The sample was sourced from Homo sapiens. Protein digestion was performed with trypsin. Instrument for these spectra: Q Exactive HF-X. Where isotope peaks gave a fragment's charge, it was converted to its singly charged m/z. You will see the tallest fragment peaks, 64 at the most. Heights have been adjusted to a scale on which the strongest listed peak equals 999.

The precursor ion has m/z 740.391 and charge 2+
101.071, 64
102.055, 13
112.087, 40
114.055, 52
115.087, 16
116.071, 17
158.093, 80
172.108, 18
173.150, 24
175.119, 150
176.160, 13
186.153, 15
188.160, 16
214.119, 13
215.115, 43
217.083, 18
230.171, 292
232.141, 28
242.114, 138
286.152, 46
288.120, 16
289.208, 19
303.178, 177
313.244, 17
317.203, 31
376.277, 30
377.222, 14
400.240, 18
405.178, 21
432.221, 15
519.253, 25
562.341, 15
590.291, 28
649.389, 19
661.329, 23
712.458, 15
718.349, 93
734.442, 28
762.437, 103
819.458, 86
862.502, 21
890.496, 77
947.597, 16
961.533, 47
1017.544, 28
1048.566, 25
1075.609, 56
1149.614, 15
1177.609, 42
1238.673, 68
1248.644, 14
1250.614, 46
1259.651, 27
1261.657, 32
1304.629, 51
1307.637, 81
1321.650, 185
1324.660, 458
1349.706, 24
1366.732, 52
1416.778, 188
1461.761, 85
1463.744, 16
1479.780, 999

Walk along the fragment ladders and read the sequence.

Precursor m/z 740.391 at 2+ works out to 1478.767 Da neutral mass.

y series, read from the C-terminus, starting from water plus a proton (19.018):
y1 175.119: +156.101 = R
y2 232.141: +57.022 = G
y3 303.178: +71.037 = A
y4 432.221: +129.043 = E
y5 519.253: +87.032 = S
y6 590.291: +71.038 = A
y7 661.329: +71.038 = A
y8 718.349: +57.020 = G
y9 1075.609: +357.260 = K(+229.16)
y10 1238.673: +163.064 = Y
y11 1366.732: +128.059 = Q
Final y -> MH+: 113.04 = A with the terminal +42.01

b ladder from the N-terminus, baseline proton = 1.007:
b1 114.055: +113.048 = A with the terminal +42.01
b2 242.114: +128.059 = Q
b3 405.178: +163.064 = Y
b4 762.437: +357.259 = K(+229.16)
b5 819.458: +57.021 = G
b6 890.496: +71.038 = A
b7 961.533: +71.037 = A
b8 1048.566: +87.033 = S
b9 1177.609: +129.043 = E
b10 1248.644: +71.035 = A
Delta (MH+ - H2O - last b): 213.12 = a gap (could be G + R, or N + V, in either order)

The spectrum is assigned to (ac)-AQYK(tmt)GAASEAGR, calculated mass 1478.768 Da.

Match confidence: high, 99%
Marked peaks:
- y(1), 175.119
- y(2), 232.141
- y(3), 303.178
- y(4), 432.221
- y(5), 519.253
- y(6), 590.291
- y(7), 661.329
- y(8), 718.349
- y(9), 1075.609
- y(10), 1238.673
- y(11), 1366.732
- b(1), 114.055
- b(2), 242.114
- b(3), 405.178
- b(4), 762.437
- b(5), 819.458
- b(6), 890.496
- b(7), 961.533
- b(8), 1048.566
- b(9), 1177.609
- b(10), 1248.644
- y(1)-NH3, 158.093
- y(2)-NH3, 215.115
- y(3)-NH3, 286.152
- y(11)-NH3, 1349.706
- a(2), 214.119
- a(4), 734.442
- a(6), 862.502
- a(9), 1149.614
- precursor, 1479.780
- ASE internal, 288.120
- QYK(tmt) internal, 649.389
- immonium Q, 101.071
- immonium E, 102.055
- immonium R-NH3, 112.087
- intact tag, 230.171